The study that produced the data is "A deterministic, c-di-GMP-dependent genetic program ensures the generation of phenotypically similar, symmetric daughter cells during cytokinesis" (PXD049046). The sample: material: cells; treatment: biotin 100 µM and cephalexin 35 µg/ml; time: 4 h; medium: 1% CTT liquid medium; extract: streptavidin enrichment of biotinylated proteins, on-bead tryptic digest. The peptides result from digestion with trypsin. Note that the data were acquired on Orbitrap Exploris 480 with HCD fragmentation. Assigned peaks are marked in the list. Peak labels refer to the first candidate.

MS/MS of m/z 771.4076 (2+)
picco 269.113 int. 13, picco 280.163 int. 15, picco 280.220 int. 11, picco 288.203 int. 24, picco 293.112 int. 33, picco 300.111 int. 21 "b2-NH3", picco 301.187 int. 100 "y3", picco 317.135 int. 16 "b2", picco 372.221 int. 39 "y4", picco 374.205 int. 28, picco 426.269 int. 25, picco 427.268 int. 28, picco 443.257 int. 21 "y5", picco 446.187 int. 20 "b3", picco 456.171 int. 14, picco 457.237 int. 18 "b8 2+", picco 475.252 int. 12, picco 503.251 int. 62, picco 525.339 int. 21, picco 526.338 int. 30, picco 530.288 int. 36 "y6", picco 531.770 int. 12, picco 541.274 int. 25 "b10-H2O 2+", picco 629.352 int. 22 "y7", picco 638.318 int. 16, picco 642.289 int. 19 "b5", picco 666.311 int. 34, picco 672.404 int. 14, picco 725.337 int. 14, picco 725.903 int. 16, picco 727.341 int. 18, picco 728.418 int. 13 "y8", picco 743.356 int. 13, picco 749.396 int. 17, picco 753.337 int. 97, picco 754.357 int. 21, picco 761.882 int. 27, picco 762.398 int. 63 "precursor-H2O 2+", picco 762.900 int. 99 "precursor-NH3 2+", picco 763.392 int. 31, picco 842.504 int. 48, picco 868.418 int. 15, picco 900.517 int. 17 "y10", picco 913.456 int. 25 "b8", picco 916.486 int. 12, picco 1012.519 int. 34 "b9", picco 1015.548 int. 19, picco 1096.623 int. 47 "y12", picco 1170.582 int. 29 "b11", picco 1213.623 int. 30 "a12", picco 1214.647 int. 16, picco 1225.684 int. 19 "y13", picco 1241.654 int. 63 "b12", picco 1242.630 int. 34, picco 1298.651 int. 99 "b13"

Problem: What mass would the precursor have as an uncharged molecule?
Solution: Computed: 1540.801 Da. Method: (m/z − 1.00728) × 2.

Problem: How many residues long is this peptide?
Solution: Number of residues: 15.

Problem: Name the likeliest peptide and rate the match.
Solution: C[Carbamidomethyl]REPVATVVSAAGPK 95%

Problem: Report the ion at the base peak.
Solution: Peak at m/z 301.187, assigned y3: the last 3 residues (GPK), charge 1+.